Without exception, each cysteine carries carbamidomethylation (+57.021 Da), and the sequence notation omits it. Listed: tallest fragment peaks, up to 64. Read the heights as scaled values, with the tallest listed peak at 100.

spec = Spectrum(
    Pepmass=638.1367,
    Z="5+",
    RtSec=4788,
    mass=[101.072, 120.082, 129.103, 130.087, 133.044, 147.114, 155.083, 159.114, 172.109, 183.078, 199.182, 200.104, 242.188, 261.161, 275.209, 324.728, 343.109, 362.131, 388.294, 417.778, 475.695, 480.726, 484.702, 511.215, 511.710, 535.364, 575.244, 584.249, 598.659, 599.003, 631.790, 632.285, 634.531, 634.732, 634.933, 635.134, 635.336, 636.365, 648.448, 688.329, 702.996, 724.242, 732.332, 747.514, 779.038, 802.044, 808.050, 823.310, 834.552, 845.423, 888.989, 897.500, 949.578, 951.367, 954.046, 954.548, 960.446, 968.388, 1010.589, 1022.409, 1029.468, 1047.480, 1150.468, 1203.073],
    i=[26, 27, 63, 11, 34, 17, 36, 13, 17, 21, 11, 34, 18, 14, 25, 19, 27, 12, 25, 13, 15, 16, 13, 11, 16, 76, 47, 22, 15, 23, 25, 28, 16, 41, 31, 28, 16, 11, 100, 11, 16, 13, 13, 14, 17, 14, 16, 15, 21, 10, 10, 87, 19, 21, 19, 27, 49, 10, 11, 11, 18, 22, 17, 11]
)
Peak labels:
- 101.072: a1
- 120.082: imm(F)
- 129.103: y1-H2O
- 130.087: y1-NH3
- 133.044: imm(C(cam))
- 147.114: y1
- 172.109: a2
- 183.078: b2-NH3
- 200.104: b2
- 242.188: internal LK
- 261.161: internal LF
- 275.209: y2
- 324.728: y5 2+
- 343.109: b3-NH3
- 362.131: b6-H2O 2+
- 388.294: y3
- 417.778: y7 2+
- 475.695: b8-H2O 2+
- 484.702: b8 2+
- 511.215: b9-H2O 2+
- 511.710: b9-NH3 2+
- 535.364: y4
- 575.244: b10-H2O 2+
- 584.249: b10 2+
- 631.790: b11-H2O 2+
- 632.285: b11-NH3 2+
- 634.531: prec-H2O 5+
- 634.732: prec-NH3 5+
- 634.933: prec-NH3 5+ isotope
- 635.134: prec-NH3 5+ 2nd isotope
- 635.336: prec-NH3 5+ 3rd isotope
- 636.365: y16 3+
- 648.448: y5
- 688.329: b12-H2O 2+
- 724.242: b6-NH3
- 732.332: internal PFREDS
- 747.514: y6
- 823.310: b7-NH3
- 834.552: y7
- 888.989: y15-NH3 2+
- 897.500: y15 2+
- 949.578: y8
- 951.367: b8-NH3
- 954.046: y16 2+
- 954.548: y16 2+ isotope
- 968.388: b8
- 1010.589: y17 2+
- 1022.409: b9-NH3
- 1150.468: b10-NH3
Possible peptides:
1. QACEDHVQAQILPFREDSLDSVLFLKK (99%)
Elemental formula: C141H224N38O44S; Calculated monoisotopic mass: 3185.6179 Da; Matched intensity: 81%; Protein's organism: Homo sapiens; Observed mass: 3185.647 Da

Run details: The sample under study is from Homo sapiens. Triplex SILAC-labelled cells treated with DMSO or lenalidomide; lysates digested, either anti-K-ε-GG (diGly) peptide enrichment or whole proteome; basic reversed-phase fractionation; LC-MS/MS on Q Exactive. Experimental condition: extract: whole proteome; method: triplex SILAC (light/medium/heavy), basic reversed-phase fractionation, Q Exactive; silac mix: light DMSO, medium lenalidomide 1 uM, heavy lenalidomide 10 uM; fraction: 21. For digestion, trypsin was used. Fragmentation by HCD.